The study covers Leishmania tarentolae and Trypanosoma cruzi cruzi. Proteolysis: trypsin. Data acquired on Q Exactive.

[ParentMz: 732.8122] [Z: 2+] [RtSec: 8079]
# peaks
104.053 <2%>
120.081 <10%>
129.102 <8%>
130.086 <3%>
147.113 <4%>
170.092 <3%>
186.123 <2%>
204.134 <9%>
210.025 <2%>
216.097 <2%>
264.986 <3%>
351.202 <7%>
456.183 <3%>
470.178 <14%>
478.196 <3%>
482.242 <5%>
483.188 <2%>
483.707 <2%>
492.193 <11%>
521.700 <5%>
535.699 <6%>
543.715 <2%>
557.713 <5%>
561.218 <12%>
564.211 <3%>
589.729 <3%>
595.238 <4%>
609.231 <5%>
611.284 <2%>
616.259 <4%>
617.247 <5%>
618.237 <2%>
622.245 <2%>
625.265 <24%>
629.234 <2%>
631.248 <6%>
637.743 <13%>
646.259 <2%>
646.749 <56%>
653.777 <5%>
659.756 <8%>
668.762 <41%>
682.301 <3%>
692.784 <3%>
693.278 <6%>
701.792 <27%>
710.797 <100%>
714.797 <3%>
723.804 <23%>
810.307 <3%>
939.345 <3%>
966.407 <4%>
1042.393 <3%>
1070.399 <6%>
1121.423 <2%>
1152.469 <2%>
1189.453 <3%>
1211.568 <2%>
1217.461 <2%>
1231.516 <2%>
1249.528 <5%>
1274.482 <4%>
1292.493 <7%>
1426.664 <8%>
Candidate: no reliable match
Observed mass: 1463.610 Da